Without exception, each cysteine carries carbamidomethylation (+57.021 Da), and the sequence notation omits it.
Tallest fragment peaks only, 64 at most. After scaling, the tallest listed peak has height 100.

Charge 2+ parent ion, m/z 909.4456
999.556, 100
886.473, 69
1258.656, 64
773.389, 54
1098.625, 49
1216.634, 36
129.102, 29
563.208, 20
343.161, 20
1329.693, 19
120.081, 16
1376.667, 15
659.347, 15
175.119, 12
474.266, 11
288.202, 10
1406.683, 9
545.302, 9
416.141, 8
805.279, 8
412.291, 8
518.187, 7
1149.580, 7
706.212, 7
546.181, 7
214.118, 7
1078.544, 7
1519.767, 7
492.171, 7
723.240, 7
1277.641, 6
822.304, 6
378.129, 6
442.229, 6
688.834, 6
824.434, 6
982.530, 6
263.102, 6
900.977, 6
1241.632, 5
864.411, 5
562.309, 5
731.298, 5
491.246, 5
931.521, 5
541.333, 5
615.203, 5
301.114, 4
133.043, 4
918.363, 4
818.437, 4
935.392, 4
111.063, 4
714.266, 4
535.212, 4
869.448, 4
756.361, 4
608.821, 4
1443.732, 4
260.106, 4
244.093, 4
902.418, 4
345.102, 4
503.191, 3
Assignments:
imm(C(cam)) 133.04
y1 175.12
b2 214.12
b3 343.16
b4 442.23
y11(2+) 608.82
y12(2+) 688.83
y7 818.44
y8 931.52
y11 1216.63
y12 1376.67
Candidates, best first:
* VNEVCPGMINTSILDR (good, 90%)
Modified residues: only the fixed ones; Chemical formula: C75H128N22O26S2; Calculated mass: 1816.8812 Da; Bonds covered: 7 of 15; Measured neutral mass: 1816.877 Da
Further peaks fit a co-eluting peptide: GLKLEQATIEMLGTADK, charge 2, m/z 909.48; its peaks: b4 412.29, y5 491.25, b5 541.33, y8 864.41, y10 1078.54, y11 1149.58, y12 1277.64, y13 1406.68, y14 1519.77

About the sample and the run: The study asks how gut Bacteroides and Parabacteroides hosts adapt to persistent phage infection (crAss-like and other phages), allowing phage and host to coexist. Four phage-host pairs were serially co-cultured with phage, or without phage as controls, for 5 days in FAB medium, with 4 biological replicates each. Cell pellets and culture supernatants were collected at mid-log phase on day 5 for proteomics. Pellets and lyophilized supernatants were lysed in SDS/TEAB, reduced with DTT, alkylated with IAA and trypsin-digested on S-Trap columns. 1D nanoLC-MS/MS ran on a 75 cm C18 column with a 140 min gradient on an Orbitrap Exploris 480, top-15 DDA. The digest was prepared with trypsin. Tandem mass spectra were obtained on Orbitrap Exploris 480 by means of HCD fragmentation.